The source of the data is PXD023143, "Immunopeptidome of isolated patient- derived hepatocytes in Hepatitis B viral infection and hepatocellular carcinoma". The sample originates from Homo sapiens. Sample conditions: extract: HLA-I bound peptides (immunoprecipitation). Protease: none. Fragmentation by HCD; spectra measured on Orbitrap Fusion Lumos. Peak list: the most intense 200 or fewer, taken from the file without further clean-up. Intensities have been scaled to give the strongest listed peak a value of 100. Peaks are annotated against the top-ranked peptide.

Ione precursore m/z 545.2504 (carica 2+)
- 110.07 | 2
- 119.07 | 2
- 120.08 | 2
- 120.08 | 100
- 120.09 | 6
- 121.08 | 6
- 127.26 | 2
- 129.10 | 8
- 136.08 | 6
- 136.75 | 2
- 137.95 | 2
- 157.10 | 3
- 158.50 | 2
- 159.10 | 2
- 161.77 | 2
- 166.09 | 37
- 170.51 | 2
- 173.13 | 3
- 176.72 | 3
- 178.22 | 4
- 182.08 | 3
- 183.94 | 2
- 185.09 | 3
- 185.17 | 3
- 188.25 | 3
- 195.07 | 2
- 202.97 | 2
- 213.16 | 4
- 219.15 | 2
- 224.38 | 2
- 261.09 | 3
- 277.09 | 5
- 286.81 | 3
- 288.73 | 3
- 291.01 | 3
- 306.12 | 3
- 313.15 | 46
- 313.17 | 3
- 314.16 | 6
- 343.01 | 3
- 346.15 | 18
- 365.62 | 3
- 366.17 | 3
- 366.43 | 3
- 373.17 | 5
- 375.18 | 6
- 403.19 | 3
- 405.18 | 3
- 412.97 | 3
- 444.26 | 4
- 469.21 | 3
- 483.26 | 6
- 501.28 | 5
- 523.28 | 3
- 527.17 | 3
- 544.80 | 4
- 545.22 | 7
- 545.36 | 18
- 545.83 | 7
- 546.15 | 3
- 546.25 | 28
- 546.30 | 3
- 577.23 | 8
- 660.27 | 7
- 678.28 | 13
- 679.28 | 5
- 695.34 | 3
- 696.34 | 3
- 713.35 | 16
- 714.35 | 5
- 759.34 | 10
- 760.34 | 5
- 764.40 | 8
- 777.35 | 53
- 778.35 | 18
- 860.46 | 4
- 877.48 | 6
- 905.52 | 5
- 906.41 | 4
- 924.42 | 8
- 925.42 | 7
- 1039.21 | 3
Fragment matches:
y1 +F	166.09
y2 +F	313.15
b2 +M[Oxidation]E	277.09
b3 +K	405.18
b5 +GD	577.23
b6 +T	678.28
b7 +V	777.35
b8 +F	924.42
b6-H2O	660.27
b7-CH4SO	713.35
b7-H2O	759.34
b8-H2O	906.41
int(GDTV)	373.17
F immonium	120.08
F immonium isotope	121.08
y2 isotope	314.16
b6 isotope	679.28
b7-CH4SO isotope	714.35
b7-H2O isotope	760.34
b7 isotope	778.35
b8 isotope	925.42
Match: M[Oxidation]EKGDTVFF 0.99
Calculated mass: 1088.4848 Da
Precursor error: +1.3 ppm
Backbone bonds with an ion: 6 of 8
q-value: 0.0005
Protein's organism: Homo sapiens
Residues the ladder does not order: M1-E2, G4-D5